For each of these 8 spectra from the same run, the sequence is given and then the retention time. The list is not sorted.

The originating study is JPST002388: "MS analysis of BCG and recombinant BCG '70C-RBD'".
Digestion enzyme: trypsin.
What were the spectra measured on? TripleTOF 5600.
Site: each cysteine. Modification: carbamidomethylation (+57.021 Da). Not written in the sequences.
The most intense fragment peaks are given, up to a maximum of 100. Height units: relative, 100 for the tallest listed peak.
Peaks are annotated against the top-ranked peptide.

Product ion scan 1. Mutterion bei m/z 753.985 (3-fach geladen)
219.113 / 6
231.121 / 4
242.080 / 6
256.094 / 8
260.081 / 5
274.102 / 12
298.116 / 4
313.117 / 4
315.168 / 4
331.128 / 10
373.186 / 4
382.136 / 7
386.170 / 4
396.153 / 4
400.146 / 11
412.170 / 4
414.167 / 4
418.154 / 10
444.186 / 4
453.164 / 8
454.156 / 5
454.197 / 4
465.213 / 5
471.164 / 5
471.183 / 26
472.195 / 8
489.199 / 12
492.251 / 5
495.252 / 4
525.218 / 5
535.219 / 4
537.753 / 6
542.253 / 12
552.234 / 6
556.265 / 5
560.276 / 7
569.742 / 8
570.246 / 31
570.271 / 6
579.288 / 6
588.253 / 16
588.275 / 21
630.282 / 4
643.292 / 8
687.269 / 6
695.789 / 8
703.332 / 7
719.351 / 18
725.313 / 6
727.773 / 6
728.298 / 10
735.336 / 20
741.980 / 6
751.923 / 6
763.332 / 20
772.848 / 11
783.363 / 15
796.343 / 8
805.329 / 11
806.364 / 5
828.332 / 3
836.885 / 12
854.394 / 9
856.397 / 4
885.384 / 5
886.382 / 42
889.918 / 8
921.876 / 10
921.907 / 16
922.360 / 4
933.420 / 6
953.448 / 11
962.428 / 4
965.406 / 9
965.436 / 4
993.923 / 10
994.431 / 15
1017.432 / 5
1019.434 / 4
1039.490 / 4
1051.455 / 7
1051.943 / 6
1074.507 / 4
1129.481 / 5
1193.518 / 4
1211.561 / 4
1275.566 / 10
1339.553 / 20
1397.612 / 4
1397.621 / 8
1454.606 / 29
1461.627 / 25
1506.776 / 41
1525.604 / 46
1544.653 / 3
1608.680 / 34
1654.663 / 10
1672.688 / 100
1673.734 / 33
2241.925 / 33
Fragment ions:
219.11  internal-FA
256.09  b3-H2O
274.10  b3
313.12  b4-H2O
315.17  internal-GSAV
331.13  b4
400.15  b5-H2O
418.15  b5
471.18  b6-H2O
489.20  b6
556.27  y4
569.74  y10²⁺
570.25  b7-H2O
579.29  y5-CH4SO
588.25  b7
643.29  y5
735.34  b8
806.36  b9
828.33  y15-NH3²⁺
886.38  y16²⁺
921.91  y17²⁺
933.42  y18-CH4SO²⁺
965.41  y18²⁺
993.92  y19²⁺
994.43  y19²⁺ isotope
1051.46  y20²⁺
1339.55  y12
1454.61  y13
1461.63  y14-CH4SO
1525.60  y14
1608.68  y15-CH4SO
1654.66  y15-H2O
1672.69  y15
Call: GTDGSAVFADSNGPHGM(+15.99)SSM(+15.99)FR - 0.99
Recorded at 16.2 min

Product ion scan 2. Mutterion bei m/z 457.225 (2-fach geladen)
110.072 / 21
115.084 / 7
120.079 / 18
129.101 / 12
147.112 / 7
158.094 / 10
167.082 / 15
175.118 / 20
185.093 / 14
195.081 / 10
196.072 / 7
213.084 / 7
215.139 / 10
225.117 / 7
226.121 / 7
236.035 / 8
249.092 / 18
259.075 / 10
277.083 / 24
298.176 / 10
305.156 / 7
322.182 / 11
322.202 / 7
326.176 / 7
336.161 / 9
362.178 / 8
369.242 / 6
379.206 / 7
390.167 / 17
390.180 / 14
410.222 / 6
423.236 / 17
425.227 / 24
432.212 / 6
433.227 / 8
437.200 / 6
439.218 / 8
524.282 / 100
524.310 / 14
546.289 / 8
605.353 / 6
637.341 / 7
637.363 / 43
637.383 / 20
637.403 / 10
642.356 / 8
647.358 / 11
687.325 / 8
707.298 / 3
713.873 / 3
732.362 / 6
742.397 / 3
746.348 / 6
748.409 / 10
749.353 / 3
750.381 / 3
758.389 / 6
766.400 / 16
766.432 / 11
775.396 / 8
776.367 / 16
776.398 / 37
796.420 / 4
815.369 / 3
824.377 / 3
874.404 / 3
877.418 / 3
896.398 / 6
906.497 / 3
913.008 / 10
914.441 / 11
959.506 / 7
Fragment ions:
120.08  immonium F
158.09  y1-NH3
175.12  y1
213.08  b2-CH4SO
249.09  a2
259.08  b2-H2O
277.08  b2
305.16  y2-NH3
322.18  y2
362.18  a3
390.17  b3
423.24  y3
425.23  p-CH4SO²⁺
524.28  y4
637.36  y5
748.41  y6-H2O
766.40  y6
Call: M(+15.99)EITTFR - 0.99
Recorded at 15.4 min

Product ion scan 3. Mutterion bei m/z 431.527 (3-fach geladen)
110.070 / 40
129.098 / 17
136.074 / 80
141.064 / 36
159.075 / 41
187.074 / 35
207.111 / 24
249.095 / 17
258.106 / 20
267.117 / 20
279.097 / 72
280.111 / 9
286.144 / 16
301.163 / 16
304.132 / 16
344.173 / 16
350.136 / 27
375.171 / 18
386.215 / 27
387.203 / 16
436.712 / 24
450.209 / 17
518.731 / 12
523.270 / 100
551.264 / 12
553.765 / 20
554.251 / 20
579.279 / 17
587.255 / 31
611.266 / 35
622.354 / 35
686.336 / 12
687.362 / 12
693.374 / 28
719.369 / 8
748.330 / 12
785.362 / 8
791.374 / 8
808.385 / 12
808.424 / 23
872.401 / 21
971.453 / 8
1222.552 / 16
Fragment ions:
110.07  immonium H
136.07  immonium Y
159.08  a2
187.07  b2
258.11  b3
386.22  y3-CH4SO
436.71  y7²⁺
450.21  y3
523.27  y4-CH4SO
553.77  y9²⁺
611.27  y10²⁺
686.34  y5
693.37  y6-CH4SO
872.40  y7
Call: ADAYDAVHQM(+15.99)R - 0.99
Recorded at 12.5 min

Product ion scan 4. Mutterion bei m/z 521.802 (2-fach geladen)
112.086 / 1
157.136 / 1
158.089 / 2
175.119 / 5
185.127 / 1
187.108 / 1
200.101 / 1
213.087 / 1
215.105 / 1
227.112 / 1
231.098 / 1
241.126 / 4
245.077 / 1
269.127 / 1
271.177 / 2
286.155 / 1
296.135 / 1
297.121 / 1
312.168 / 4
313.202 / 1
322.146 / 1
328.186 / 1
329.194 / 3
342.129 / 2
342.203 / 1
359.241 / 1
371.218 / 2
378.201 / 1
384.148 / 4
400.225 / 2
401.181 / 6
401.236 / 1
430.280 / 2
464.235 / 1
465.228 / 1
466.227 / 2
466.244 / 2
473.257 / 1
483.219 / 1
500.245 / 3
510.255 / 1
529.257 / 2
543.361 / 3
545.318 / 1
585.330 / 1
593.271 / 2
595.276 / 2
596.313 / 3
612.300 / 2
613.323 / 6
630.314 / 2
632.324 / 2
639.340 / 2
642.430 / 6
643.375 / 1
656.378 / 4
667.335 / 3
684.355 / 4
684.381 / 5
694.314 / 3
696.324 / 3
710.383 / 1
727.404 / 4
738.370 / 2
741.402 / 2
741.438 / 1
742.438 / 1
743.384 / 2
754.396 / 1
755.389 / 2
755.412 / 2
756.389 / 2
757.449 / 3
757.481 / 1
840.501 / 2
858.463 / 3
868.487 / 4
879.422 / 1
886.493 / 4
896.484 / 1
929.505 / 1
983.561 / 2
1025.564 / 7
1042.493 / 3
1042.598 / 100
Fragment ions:
112.09  immonium R-NH3
175.12  y1
269.13  b2-NH3
271.18  y2-NH3
286.16  b2
313.20  y6-NH3²⁺
328.19  internal-DVL
359.24  y3
378.20  b7²⁺
384.15  b3-NH3
401.18  b3
430.28  y4
483.22  b4-NH3
500.25  b4
543.36  y5
596.31  b5-NH3
613.32  b5
642.43  y6
667.34  b6-NH3
684.36  b6
738.37  b7-NH3
755.41  b7
757.45  y7
868.49  b8
886.49  y8
1042.60  p
Call: REDVLAALR - 0.99
Recorded at 17.6 min

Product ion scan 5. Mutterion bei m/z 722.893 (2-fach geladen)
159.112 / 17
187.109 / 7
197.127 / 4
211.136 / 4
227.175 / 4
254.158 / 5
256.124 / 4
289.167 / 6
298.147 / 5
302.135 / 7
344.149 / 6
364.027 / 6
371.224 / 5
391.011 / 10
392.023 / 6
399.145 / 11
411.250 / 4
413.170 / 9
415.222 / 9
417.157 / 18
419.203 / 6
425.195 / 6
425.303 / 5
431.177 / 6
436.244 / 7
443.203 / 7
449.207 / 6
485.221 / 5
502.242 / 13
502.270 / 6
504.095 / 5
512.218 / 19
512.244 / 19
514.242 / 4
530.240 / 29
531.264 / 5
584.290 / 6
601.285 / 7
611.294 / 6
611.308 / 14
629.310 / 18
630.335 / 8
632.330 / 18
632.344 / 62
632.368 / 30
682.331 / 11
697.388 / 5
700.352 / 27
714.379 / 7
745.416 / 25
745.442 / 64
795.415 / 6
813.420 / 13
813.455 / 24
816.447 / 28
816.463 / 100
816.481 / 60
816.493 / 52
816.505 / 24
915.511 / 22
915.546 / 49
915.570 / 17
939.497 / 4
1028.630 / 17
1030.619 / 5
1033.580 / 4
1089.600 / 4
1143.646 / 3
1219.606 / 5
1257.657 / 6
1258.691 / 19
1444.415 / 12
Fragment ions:
159.11  a2
187.11  b2
197.13  internal-PV
289.17  y3
302.14  b3
399.15  b4-H2O
417.16  b4
419.20  y4-NH3
512.24  b5-H2O
530.24  b5
611.31  b6-H2O
629.31  b6
632.34  y6
682.33  b7-H2O
700.35  b7
714.38  p-NH3²⁺
745.44  y7
795.42  b8-H2O
813.42  b8
816.48  y8
915.55  y9
1028.63  y10
1143.65  y11
1258.69  y12
Call: SVDDLVALPVFGGR - 0.99
Recorded at 24.7 min

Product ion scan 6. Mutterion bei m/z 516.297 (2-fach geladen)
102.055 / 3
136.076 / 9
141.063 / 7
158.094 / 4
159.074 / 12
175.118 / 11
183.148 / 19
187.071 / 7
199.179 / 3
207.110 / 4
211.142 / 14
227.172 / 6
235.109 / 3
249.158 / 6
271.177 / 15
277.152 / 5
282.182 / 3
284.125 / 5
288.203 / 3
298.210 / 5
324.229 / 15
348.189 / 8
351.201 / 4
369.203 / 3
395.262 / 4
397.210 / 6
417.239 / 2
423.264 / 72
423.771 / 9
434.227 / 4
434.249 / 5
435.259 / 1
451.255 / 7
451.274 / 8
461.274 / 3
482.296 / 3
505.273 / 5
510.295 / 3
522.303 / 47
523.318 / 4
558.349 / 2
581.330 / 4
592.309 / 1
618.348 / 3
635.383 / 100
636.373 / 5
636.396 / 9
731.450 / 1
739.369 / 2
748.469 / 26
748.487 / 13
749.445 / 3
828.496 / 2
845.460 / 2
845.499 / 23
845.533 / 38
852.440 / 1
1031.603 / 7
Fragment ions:
102.06  immonium E
136.08  immonium Y
158.09  y1-NH3
159.07  a2
175.12  y1
187.07  b2
235.11  internal-AY
271.18  y2-NH3
284.13  b3
288.20  y2
298.21  internal-LLA
324.23  internal-PLL
348.19  internal-LAY
397.21  b4
423.26  y7²⁺
451.27  y3
461.27  internal-LLAY
482.30  a5
505.27  y4-NH3
510.30  b5
522.30  y4
581.33  b6
635.38  y5
731.45  y6-NH3
748.47  y6
828.50  y7-NH3
845.53  y7
Call: GEPLLAYLR - 0.99
Recorded at 23.0 min

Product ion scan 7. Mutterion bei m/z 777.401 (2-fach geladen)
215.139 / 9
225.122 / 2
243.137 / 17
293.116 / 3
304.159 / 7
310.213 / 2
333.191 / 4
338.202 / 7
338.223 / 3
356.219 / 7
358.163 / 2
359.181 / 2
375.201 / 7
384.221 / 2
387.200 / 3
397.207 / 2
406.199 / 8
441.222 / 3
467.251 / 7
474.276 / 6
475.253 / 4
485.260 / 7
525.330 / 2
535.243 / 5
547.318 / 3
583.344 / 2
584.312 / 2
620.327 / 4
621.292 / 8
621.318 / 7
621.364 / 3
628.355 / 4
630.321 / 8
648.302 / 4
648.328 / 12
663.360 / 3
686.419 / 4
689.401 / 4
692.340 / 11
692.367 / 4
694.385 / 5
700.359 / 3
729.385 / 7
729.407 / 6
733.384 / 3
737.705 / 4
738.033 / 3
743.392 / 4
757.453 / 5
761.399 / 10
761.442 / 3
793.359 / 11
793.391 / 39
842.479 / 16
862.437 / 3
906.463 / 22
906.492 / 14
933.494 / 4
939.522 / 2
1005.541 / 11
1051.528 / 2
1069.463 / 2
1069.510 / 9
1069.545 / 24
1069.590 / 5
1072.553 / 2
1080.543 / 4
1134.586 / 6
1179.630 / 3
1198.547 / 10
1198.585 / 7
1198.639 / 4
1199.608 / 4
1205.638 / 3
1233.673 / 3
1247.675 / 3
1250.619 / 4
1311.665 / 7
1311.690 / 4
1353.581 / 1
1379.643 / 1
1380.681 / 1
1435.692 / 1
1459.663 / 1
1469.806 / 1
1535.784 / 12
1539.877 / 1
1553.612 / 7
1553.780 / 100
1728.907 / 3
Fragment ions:
215.14  a2
225.12  b2-H2O
243.14  b2
304.16  y2
338.20  b3-H2O
356.22  b3
375.20  y3
406.20  internal-LEY
467.25  b4-H2O
474.28  y4
485.26  b4
620.33  a5
621.29  y5
630.32  b5-H2O
648.33  b5
692.34  y6
743.39  b6-H2O
761.40  b6
793.39  y7
842.48  y8-CH4SO
906.46  y8
933.49  b8
1005.54  y9-CH4SO
1051.53  y9-H2O
1069.55  y9
1080.54  b9
1134.59  y10-CH4SO
1198.59  y10
1247.68  y11-CH4SO
1250.62  b11
1311.67  y11
Call: ELLEYLTAM(+15.99)VAER - 0.99
Recorded at 24.1 min

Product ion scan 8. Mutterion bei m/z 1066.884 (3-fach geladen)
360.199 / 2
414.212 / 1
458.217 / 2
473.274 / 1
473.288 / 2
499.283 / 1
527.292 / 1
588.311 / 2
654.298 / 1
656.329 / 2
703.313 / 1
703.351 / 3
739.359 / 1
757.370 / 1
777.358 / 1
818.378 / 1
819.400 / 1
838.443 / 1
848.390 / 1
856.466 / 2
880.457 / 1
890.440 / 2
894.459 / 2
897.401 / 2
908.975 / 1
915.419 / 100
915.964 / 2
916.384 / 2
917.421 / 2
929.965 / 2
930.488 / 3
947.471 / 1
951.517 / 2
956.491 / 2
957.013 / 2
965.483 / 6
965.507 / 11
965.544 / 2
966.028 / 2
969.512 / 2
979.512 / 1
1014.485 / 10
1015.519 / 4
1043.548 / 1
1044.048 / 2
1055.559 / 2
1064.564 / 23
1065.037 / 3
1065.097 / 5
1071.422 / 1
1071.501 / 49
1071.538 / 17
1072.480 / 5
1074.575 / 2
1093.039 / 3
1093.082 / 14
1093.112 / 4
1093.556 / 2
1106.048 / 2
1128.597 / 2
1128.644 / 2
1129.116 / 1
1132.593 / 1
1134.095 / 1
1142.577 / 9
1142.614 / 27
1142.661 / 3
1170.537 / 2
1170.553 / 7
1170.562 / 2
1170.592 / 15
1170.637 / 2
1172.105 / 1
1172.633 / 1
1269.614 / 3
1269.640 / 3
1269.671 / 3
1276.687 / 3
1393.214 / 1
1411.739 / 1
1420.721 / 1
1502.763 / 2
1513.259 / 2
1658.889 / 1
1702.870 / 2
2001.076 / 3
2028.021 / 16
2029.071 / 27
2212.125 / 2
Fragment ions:
360.20  y3
458.22  y8²⁺
473.29  y4
527.29  b6
588.31  y5
656.33  b7
739.36  b8-H2O
757.37  b8
818.38  y7
838.44  b9-H2O
894.46  b18²⁺
897.40  y8-H2O
915.42  y8
929.97  b19²⁺
951.52  b10-H2O
956.49  b20-H2O²⁺
965.51  b20²⁺
969.51  b10
1014.49  y9
1055.56  b22-H2O²⁺
1064.56  b22²⁺
1071.50  y10
1093.08  b23²⁺
1142.61  b24²⁺
1170.56  y11
1172.11  y23²⁺
1269.64  y12
1276.69  b13
1393.21  y27²⁺
1411.74  y14
1513.26  y30-NH3²⁺
1658.89  b17
2001.08  a21
2029.07  b21
2212.13  y22-H2O
Call: VGAGEIETVLLGHPDVAEAAVVGVPDDDLGQR - 0.99
Recorded at 24.4 min